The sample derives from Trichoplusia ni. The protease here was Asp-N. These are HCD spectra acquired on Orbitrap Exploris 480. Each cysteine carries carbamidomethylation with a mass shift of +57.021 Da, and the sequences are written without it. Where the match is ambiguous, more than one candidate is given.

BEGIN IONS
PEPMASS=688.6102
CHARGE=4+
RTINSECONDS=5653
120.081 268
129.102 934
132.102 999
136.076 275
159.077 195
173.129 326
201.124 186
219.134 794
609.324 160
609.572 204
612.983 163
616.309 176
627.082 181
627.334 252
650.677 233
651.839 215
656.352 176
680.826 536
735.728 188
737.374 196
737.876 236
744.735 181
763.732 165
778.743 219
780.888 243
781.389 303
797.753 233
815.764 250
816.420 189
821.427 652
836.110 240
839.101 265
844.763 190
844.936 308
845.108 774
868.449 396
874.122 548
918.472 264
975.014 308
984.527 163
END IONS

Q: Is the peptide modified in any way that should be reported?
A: None to report.

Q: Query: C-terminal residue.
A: L/I = leucine or isoleucine.

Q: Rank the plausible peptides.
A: SESSRGRETLQEISKFIKQEGAASL
ID confidence: confident

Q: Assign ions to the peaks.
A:
mz,ion
120.081,immonium F
132.102,y1
159.077,internal AS
201.124,y2-H2O
219.134,y2
616.309,b11^2
680.826,b12^2
735.728,b19^3
737.374,b13^2
737.876,b13^2 iso1
778.743,b20^3
780.888,b14^2
781.389,b14^2 iso1
797.753,b21^3
821.427,b22^3
844.936,b15^2
845.108,b23^3
874.122,b24^3
918.472,b16^2
975.014,b17^2

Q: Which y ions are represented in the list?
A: y1 and y2.